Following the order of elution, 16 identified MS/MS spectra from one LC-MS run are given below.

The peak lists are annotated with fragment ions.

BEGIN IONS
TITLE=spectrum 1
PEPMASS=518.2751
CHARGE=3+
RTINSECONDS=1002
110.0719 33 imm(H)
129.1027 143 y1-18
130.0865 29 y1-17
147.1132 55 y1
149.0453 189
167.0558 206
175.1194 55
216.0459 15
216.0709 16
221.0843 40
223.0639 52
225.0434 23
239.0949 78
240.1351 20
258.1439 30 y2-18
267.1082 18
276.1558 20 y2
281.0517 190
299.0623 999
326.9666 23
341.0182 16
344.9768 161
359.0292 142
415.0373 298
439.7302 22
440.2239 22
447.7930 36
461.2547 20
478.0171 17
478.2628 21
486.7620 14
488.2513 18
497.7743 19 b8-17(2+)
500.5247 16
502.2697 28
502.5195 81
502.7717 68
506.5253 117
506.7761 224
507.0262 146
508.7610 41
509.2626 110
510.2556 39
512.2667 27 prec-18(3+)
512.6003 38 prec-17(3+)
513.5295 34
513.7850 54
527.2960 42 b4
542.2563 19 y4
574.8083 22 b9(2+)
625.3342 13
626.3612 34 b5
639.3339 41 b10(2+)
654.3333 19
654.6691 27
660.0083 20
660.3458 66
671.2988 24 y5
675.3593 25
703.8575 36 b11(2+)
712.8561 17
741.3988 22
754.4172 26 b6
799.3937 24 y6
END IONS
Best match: IREQVQKEHEEK
Confidence: very likely
Elemental formula: C65H109N21O23 | Precursor mass error: +1.9 ppm | Matched intensity: 15% | Protein: MscS Mechanosensitive ion channel (Esi_0012_0102, D8LDI5) | Residues: 15-26 | Order taken from the database: I1-Q4

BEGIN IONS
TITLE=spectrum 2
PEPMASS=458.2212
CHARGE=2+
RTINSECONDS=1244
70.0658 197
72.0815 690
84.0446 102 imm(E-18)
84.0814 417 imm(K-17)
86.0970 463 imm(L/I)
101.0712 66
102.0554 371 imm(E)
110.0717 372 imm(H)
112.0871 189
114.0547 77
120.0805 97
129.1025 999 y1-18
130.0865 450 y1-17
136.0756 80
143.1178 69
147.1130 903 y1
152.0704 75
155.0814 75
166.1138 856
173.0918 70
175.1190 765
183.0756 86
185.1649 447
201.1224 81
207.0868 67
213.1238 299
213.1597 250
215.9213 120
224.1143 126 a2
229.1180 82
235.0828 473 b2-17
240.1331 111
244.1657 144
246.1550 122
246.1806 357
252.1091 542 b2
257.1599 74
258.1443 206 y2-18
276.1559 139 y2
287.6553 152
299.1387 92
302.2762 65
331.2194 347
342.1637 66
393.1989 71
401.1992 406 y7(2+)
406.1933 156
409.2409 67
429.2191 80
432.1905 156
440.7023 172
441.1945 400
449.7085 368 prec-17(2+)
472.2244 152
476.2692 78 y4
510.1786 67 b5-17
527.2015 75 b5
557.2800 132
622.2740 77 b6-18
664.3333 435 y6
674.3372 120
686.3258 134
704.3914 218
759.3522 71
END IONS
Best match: NHGMSLEK
Confidence: near certain
Elemental formula: C37H62N12O13S | Precursor mass error: -0.2 ppm | Matched intensity: 46% | Protein: Annexin (Esi_0133_0048, D7FJE4) | Residues: 576-583 | Order taken from the database: G3-M4

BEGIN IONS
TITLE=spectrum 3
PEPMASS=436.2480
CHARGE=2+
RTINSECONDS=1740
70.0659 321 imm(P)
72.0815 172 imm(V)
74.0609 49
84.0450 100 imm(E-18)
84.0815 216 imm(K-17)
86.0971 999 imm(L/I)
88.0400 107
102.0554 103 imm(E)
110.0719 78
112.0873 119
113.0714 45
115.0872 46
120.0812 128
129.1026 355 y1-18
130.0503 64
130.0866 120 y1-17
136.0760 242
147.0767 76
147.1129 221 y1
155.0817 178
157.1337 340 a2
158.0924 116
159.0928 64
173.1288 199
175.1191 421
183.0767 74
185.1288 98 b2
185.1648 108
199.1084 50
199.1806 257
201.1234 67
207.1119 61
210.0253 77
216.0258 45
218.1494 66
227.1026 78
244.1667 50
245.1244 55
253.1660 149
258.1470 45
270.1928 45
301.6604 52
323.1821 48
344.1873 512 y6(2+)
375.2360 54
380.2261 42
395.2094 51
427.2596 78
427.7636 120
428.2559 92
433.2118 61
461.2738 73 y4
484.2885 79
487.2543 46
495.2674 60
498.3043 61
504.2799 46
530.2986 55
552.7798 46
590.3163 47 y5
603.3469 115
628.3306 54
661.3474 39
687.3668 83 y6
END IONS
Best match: ALPEVQSK
Confidence: very likely
Elemental formula: C38H66N10O13 | Precursor mass error: +0.4 ppm | Matched intensity: 46% | Protein: PUM-HD domain-containing protein (Esi_0241_0027, D7FSX6) | Residues: 639-646 | Order taken from the database: A1-L2, V5-S7

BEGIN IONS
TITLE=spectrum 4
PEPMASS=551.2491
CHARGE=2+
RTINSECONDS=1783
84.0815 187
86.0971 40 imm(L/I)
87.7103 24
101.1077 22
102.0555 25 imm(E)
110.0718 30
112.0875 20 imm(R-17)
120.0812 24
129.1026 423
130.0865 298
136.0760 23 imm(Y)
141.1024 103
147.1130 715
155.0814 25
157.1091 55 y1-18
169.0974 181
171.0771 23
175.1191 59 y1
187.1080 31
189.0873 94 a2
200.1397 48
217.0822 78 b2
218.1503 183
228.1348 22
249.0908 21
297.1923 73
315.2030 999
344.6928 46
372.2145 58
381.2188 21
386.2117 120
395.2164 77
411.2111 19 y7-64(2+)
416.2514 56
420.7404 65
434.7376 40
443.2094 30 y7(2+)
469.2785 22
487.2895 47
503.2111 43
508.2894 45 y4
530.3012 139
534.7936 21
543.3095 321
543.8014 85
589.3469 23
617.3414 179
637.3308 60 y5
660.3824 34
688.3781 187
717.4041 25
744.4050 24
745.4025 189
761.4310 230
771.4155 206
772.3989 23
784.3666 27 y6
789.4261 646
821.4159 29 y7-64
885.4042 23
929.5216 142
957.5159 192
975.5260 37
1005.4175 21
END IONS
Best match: SETM(ox)EGYLR
Confidence: very likely
Elemental formula: C45H72N12O18S | Precursor mass error: +2.6 ppm | Matched intensity: 8% | Protein: Uncharacterized protein (Esi_0207_0029, D7FQR1) | Residues: 35-43 | Order taken from the database: S1-E2, G6-L8

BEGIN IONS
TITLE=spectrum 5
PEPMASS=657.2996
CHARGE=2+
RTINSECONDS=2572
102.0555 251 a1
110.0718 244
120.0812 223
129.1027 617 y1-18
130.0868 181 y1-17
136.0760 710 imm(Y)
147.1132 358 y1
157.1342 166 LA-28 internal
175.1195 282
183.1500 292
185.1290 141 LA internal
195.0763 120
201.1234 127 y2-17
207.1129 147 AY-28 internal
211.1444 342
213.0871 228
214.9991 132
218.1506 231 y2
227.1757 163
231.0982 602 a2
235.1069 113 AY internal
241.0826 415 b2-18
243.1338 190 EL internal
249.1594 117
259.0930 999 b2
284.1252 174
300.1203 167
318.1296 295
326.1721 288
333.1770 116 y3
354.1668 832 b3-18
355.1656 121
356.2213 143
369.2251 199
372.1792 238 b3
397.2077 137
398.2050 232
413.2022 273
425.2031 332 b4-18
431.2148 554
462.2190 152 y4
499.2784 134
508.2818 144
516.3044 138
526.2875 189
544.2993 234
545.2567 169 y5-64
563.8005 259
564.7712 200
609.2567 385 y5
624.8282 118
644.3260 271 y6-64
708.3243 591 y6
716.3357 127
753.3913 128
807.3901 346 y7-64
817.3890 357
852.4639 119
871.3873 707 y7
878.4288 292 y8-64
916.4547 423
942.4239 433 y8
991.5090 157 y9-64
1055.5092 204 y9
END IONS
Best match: EELAYVM(ox)EDAK
Confidence: near certain
Elemental formula: C56H88N12O22S | Precursor mass error: -0.8 ppm | Matched intensity: 59% | Protein: Aldo/Keto Reductase (AKR, D7FRY7) | Residues: 173-183 | Order taken from the database: none

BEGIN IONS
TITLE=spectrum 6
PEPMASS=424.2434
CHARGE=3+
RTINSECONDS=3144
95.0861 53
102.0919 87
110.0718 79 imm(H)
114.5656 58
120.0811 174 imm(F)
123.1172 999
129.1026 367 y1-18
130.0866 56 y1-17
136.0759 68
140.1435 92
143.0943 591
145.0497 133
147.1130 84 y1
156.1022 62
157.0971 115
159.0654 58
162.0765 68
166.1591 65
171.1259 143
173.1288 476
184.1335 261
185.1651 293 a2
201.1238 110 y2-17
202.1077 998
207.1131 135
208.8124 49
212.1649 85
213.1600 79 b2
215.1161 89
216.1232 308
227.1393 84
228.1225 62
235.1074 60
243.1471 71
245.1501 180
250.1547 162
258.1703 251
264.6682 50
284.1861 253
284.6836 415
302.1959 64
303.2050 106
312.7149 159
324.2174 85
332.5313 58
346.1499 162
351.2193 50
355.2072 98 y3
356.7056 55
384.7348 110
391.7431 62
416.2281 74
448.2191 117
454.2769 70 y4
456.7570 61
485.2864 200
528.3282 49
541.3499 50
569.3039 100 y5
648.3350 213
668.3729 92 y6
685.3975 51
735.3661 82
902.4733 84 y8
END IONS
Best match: IVGVSFVDVHAK
Confidence: very likely
Elemental formula: C59H95N15O16 | Precursor mass error: +0.2 ppm | Matched intensity: 17% | Order taken from the database: I1-V2, G3-V4, S5-F6, H10-A11

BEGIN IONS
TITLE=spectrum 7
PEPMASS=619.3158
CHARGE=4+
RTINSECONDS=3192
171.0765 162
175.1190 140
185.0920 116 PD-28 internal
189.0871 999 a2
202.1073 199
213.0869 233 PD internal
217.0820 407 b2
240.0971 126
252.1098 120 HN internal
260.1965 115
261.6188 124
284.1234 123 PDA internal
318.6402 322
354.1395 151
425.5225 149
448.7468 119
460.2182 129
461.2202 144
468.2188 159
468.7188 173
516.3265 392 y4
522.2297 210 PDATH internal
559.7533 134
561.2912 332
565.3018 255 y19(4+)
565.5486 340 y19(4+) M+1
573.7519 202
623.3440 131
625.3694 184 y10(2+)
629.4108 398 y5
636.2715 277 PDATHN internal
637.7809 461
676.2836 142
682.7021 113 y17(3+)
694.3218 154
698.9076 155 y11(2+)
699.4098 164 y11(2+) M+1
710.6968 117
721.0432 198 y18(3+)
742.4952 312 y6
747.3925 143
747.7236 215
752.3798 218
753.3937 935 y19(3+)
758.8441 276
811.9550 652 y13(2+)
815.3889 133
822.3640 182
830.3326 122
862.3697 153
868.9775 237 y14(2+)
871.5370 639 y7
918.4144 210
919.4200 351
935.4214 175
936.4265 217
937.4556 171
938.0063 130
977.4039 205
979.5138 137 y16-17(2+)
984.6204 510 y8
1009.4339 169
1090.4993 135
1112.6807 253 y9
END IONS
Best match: DTPDATHNPEFHQIEILNVRK
Confidence: near certain
Elemental formula: C108H168N32O35 | Precursor mass error: -0.4 ppm | Matched intensity: 54% | Protein: Phenylalanine--tRNA ligase alpha subunit (Esi_0177_0023, D7FN85) | Residues: 298-318 | Order taken from the database: D1-T2, A5-H7, P9-E10, N18-K21

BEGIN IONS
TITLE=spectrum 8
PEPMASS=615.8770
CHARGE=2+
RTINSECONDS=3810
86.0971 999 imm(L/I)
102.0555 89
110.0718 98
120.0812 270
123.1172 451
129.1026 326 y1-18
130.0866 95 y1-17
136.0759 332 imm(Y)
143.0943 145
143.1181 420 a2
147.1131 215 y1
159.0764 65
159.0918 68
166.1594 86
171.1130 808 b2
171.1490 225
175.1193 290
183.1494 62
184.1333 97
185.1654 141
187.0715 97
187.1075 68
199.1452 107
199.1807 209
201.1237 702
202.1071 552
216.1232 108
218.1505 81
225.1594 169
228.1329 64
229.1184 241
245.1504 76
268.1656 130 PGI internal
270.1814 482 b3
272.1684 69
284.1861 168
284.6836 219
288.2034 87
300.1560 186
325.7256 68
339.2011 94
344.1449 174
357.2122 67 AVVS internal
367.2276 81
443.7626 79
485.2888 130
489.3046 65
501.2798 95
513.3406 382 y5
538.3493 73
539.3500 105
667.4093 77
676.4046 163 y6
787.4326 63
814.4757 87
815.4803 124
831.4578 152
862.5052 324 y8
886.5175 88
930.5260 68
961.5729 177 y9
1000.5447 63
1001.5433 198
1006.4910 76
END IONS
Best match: VAVVSVYPGIVK
Confidence: near certain
Elemental formula: C59H99N13O15 | Precursor mass error: +0.9 ppm | Matched intensity: 40% | Protein: Short-chain dehydrogenase/reductase (SDR, D8LFH4) | Residues: 281-292 | Order taken from the database: V1-A2, S5-V6, P8-V11

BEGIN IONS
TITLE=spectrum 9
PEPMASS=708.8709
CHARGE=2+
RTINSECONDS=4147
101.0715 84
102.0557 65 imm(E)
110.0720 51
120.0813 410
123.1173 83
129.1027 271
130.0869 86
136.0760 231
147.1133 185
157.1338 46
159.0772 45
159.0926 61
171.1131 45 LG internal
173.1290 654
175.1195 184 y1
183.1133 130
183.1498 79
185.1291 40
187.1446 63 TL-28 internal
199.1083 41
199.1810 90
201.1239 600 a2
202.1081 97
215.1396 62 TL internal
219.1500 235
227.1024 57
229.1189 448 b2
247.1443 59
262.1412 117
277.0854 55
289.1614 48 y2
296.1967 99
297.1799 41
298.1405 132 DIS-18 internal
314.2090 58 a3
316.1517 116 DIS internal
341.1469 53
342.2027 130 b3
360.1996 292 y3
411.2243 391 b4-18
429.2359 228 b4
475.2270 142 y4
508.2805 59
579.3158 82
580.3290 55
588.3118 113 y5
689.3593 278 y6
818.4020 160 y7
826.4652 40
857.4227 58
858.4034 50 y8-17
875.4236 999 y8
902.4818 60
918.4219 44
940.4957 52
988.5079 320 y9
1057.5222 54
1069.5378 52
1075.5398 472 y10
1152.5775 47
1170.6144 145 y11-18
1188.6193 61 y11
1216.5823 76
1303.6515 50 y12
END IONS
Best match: LDISLGETLDANR
Confidence: near certain
Elemental formula: C59H101N17O23 | Precursor mass error: +1.1 ppm | Matched intensity: 58% | Protein: DUF1995 domain-containing protein (Esi_0088_0071, D7G8C6) | Residues: 114-126 | Order taken from the database: none

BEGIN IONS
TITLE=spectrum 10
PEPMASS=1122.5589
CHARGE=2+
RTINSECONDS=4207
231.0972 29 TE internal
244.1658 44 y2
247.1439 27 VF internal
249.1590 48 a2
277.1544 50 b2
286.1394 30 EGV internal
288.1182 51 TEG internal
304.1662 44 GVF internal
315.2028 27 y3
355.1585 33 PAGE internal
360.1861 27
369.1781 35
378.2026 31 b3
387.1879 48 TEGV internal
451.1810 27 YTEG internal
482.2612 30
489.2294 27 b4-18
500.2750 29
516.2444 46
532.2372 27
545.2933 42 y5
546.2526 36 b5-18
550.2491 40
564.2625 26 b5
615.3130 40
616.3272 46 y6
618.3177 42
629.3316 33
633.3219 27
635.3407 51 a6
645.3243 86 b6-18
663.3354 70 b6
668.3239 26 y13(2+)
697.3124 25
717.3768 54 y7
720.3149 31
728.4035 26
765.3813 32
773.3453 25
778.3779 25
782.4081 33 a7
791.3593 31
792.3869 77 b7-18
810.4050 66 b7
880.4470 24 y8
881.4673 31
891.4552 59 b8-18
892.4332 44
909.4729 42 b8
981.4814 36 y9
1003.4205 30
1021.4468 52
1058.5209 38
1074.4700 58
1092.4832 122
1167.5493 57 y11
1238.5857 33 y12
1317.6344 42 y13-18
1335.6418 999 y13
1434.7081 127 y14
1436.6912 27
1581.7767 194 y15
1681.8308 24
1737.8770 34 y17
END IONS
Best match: LYTEGVFVPAGETYTATEAPK
Confidence: near certain
Elemental formula: C103H154N22O34 | Precursor mass error: +1.5 ppm | Matched intensity: 74% | Protein: NADH dehydrogenase subunit 7 (nad7, E6ZEU1) | Residues: 319-339 | Order taken from the database: L1-Y2, G11-E12, T17-E18, P20-K21

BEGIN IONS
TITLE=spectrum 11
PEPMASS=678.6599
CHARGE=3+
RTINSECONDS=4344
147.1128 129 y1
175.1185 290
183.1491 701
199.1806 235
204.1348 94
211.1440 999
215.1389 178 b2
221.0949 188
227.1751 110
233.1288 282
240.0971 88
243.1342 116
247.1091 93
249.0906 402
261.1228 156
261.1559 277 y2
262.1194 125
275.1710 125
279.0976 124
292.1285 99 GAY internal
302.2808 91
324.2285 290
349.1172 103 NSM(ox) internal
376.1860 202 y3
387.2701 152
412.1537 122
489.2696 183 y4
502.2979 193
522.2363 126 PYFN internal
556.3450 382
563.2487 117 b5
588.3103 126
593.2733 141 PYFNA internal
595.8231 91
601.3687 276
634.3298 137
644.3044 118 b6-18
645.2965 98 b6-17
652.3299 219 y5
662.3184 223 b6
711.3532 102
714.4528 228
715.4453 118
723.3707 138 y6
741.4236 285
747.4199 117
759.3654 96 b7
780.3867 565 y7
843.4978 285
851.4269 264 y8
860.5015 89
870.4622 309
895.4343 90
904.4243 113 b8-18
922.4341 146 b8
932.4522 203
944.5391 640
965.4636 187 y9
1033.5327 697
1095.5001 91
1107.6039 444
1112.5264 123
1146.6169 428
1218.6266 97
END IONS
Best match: LTNSM(ox)VPYFNAGAYLDNK
Confidence: near certain
Elemental formula: C91H136N22O29S | Precursor mass error: +0.7 ppm | Matched intensity: 26% | Protein: H/ACA ribonucleoprotein complex subunit (Esi_0112_0078, D8LD14) | Residues: 60-77 | Order taken from the database: L1-T2, N3-M5

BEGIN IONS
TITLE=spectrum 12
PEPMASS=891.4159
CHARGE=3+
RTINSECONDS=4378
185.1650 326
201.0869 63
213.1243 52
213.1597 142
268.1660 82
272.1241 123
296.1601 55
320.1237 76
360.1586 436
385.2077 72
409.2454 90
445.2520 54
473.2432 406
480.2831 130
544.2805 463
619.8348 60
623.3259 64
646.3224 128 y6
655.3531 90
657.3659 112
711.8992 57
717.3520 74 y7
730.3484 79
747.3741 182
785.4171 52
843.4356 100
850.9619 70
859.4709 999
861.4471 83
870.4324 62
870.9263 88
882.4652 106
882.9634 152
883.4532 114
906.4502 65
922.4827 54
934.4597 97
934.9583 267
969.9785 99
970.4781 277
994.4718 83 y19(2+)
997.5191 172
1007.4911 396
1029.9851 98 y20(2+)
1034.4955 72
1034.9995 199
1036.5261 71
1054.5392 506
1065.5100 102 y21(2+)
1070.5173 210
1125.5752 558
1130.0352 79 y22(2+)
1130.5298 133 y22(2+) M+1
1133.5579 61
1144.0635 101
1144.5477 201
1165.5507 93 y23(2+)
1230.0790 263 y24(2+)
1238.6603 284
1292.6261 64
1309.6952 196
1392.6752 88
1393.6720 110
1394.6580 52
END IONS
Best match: AAAEAEAAAQEATREAEADVAAAEEAR
Confidence: very likely
Elemental formula: C107H174N34O46 | Precursor mass error: -2.3 ppm | Matched intensity: 10% | Protein: Uncharacterized protein (Esi_0026_0095, D8LJL6) | Residues: 56-82 | Order taken from the database: A9-V20, A22-R27
Further peaks fit a co-eluting peptide: IVGDFAEAGASFITFHPEASPHVDR (3+, m/z 890.77): 213.1597 is b2, 385.2077 is b4, 623.3259 is y5, 1007.4911 is y9, 1144.5477 is y10, 1392.6752 is y12

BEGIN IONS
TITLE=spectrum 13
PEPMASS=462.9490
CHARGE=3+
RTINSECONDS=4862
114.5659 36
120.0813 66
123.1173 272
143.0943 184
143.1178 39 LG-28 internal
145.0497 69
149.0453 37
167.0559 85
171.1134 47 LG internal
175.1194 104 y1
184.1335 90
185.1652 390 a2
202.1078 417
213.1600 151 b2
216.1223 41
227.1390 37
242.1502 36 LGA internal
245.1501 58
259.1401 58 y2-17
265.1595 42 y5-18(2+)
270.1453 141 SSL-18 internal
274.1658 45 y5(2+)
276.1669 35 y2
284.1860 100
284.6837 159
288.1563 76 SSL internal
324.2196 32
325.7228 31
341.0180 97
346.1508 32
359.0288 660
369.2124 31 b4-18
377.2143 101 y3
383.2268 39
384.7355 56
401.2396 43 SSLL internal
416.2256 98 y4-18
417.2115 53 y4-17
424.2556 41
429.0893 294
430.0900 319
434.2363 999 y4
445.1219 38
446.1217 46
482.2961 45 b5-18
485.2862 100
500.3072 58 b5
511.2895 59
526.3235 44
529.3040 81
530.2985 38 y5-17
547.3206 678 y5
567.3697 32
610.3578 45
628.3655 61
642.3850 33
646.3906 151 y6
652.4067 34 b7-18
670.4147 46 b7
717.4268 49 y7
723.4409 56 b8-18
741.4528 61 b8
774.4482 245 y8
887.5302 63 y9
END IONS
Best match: LVSSLLGAVIGTTR
Confidence: near certain
Elemental formula: C61H111N17O19 | Precursor mass error: +0.7 ppm | Matched intensity: 51% | Protein: Lipoxygenase (LOX1, D7G112) | Residues: 240-253 | Order taken from the database: L1-V2, S3-L5

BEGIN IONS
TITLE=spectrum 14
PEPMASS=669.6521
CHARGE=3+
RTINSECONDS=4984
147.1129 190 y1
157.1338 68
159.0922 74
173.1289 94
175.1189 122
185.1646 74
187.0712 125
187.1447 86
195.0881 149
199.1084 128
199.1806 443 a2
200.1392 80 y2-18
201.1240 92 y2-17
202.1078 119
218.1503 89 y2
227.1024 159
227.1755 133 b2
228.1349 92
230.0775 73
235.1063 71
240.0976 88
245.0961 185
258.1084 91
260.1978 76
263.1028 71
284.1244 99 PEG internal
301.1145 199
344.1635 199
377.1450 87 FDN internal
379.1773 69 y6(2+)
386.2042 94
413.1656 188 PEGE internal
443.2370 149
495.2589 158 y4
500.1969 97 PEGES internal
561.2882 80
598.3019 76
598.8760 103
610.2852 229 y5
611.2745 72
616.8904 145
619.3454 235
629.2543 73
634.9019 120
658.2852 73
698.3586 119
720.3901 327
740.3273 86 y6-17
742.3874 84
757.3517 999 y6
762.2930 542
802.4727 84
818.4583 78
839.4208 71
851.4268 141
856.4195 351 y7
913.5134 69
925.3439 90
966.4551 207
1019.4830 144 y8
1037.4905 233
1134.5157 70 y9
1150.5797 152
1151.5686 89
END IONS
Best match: LIPEGESFDYVFDNYAK
Confidence: near certain
Elemental formula: C94H131N19O30 | Precursor mass error: +1.8 ppm | Matched intensity: 38% | Protein: mRNA binding protein (Esi_0007_0148, D8LRS9) | Residues: 75-91 | Order taken from the database: P3-F8, N14-Y15
Further peaks fit a co-eluting peptide: ADNLPM(ox)VVIADMTSNSAIK (3+, m/z 669.34): 187.0712 is b2, 260.1978 is y2, 301.1145 is b3, 619.3454 is y6, 658.2852 is b6, 720.3901 is y7, 851.4268 is y8, 966.4551 is y9, 1037.4905 is y10, 1150.5797 is y11

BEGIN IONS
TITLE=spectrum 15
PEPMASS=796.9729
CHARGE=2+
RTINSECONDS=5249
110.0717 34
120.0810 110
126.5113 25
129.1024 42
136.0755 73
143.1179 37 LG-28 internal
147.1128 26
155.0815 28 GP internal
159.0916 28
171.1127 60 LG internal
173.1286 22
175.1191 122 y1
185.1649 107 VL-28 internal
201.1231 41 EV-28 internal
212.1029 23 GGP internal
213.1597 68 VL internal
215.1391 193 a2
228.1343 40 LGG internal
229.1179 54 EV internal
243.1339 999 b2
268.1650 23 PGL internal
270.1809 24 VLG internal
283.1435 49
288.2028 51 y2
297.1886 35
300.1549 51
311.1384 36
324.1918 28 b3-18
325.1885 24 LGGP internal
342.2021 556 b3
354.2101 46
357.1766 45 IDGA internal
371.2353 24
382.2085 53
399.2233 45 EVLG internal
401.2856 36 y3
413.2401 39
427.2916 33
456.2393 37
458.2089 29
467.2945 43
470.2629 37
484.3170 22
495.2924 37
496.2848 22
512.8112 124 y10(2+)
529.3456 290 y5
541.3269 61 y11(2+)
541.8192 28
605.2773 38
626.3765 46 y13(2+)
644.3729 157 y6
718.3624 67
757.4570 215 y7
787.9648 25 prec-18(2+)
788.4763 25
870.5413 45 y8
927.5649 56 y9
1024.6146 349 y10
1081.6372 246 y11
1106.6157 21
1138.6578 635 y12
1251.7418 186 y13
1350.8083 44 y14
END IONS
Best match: LEVLGGPGLIDGAILR
Confidence: near certain
Elemental formula: C72H125N19O21 | Precursor mass error: +0.9 ppm | Matched intensity: 82% | Protein: Protoporphyrinogen oxidase (PPX, D7FU83) | Residues: 240-255 | Order taken from the database: L1-E2, G12-A13

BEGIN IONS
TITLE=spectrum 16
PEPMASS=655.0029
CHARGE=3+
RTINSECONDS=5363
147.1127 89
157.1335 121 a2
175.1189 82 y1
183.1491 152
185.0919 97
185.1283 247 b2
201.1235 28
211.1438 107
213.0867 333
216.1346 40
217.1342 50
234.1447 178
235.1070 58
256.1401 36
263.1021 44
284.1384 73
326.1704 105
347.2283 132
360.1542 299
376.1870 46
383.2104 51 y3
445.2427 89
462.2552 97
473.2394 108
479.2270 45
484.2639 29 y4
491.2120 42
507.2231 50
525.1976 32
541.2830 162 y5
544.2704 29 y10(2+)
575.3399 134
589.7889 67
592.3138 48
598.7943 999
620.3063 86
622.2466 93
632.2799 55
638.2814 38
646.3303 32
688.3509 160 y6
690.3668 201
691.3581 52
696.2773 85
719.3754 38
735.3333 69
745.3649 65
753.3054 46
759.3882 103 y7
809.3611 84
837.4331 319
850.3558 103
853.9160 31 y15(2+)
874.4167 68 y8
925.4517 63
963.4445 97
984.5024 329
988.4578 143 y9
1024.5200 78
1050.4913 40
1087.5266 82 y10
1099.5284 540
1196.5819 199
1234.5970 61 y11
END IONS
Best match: LAAPFDLFVNDAFGTAHR with an M+1 precursor
Confidence: very likely
Elemental formula: C91H132N24O25 | Matched intensity: 18% | Order taken from the database: L1-A2, P4-L7, A16-H17

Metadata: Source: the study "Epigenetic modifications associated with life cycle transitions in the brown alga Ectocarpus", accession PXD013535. The sample was taken from Ectocarpus siliculosus. The sample: strain: Ec32; material: histones from isolated nuclei; extract: acid-extracted histones, SDS-PAGE gel band, protease digest. The protein sample was treated with trypsin for digestion. The measurements used Q Exactive HF-X as the mass spectrometer and HCD for fragmentation.